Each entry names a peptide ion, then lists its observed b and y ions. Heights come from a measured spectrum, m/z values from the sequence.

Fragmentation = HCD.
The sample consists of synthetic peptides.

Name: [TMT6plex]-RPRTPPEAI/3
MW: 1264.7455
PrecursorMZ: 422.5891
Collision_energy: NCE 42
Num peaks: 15
132.102 100 y(1)
193.639 9 b(1)++
203.139 25 y(2)
242.166 3 b(2)++
320.216 19 b(3)++
370.740 3 b(4)++
386.271 21 b(1)
419.266 6 b(5)++
429.234 3 y(4)
467.793 21 b(6)++
483.324 6 b(2)
526.287 7 y(5)
532.314 71 b(7)++
639.425 1 b(3)
880.489 3 y(8)

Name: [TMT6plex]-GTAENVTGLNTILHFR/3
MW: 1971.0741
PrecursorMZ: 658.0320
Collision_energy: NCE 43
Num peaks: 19
175.119 28 y(1)
230.127 3 y(3)++
287.192 5 b(1)
322.187 14 y(2)
388.239 14 b(2)
459.276 34 b(3)
572.330 23 y(4)
588.319 62 b(4)
685.414 10 y(5)
702.362 100 b(5)
786.462 14 y(6)
801.430 12 b(6)
900.505 15 y(7)
902.478 7 b(7)
959.500 10 b(8)
1013.589 4 y(8)
1070.611 11 y(9)
1072.584 3 b(9)
1171.658 8 y(10)

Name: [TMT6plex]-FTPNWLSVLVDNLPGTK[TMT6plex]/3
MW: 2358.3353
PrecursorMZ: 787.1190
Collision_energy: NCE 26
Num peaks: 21
316.202 10 y(4)++
372.744 1 y(5)++
376.276 6 y(1)
477.323 2 y(2)
478.286 2 b(2)
534.345 3 y(3)
631.398 100 y(4)
689.382 4 b(4)
744.482 5 y(5)
858.525 4 y(6)
875.461 6 b(5)
973.552 11 y(7)
988.545 9 b(6)
1072.620 6 y(8)
1075.577 3 b(7)
1174.646 9 b(8)
1185.704 2 y(9)
1287.730 5 b(9)
1386.798 2 b(10)
1615.868 2 b(12)
1728.952 1 b(13)

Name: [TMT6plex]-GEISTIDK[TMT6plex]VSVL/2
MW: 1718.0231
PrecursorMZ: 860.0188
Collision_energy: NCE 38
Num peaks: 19
231.170 5 y(2)
287.192 17 b(1)
416.234 81 b(2)
529.318 36 b(3)
616.350 24 b(4)
651.887 88 b(8)++
701.421 64 b(9)++
717.398 27 b(5)
744.937 100 b(10)++
774.529 59 y(5)
794.472 38 b(11)++
830.482 20 b(6)
889.556 18 y(6)
945.509 84 b(7)
1002.640 9 y(7)
1103.687 8 y(8)
1190.719 17 y(9)
1303.803 9 y(10)
1432.846 4 y(11)

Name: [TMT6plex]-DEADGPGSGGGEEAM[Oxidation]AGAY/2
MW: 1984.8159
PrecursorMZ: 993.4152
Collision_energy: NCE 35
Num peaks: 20
182.081 17 y(1)
253.118 8 y(2)
345.197 14 b(1)
381.177 4 y(4)
474.240 20 b(2)
528.212 4 y(5)
545.277 20 b(3)
599.249 3 y(6)
660.304 100 b(4)
717.325 44 b(5)
728.292 5 y(7)
814.378 5 b(6)
871.399 24 b(7)
958.432 30 b(8)
1015.453 17 b(9)
1072.474 19 b(10)
1129.496 12 b(11)
1258.538 19 b(12)
1387.581 17 b(13)
1458.618 11 b(14)

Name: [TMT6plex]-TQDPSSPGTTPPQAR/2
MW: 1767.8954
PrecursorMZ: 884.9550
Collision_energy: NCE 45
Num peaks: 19
175.119 33 y(1)
246.156 7 y(2)
331.218 37 b(1)
374.215 2 y(3)
459.276 26 b(2)
471.267 9 y(4)
568.320 51 y(5)
574.303 100 b(3)
669.368 6 y(6)
671.356 3 b(4)
758.388 8 b(5)
770.416 2 y(7)
845.420 12 b(6)
924.490 13 y(9)
999.494 2 b(8)
1011.522 4 y(10)
1098.554 2 y(11)
1100.542 2 b(9)
1195.607 31 y(12)

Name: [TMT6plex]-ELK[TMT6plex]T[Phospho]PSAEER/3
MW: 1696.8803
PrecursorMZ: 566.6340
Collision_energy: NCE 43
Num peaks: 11
175.119 100 y(1)
304.162 94 y(2)
359.213 49 b(1)
415.281 30 b(3)++
433.204 4 y(3)
472.297 19 b(2)
504.241 6 y(4)
591.273 6 y(5)
688.326 82 y(6)
829.555 2 b(3)
1010.569 2 b(4)